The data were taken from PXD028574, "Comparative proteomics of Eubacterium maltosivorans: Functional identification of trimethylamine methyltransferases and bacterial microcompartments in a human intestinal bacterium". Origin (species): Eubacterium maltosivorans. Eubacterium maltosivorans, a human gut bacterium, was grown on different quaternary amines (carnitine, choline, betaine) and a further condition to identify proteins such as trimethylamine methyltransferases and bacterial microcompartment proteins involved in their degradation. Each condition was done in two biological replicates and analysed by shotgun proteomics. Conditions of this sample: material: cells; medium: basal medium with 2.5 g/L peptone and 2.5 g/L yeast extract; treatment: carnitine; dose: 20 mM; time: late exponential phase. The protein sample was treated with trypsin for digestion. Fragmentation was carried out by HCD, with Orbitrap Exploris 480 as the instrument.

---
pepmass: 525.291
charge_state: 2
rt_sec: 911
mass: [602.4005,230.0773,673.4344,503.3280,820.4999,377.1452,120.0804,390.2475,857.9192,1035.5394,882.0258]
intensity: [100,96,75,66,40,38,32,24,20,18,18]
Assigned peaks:
ion	m/z
y5+	602.4005
b2+	230.0773
y6+	673.4344
y4+	503.3280
y7+	820.4999
b3+	377.1452
imm. F	120.0804
y3+	390.2475
Matches:
* DNFAVLSKR, near certain, 99%
Chemical formula: C46H76N14O14; Share of listed intensity explained: 89%; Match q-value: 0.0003; Source protein: Bifunctional oligoribonuclease/PAP phosphatase NrnA (CPZ25_004735, A0A2A5TA37); Protein positions: 182-190; Neutral mass: 1048.567 Da; Order not fixed by the main ion series: D1-N2, S7-R9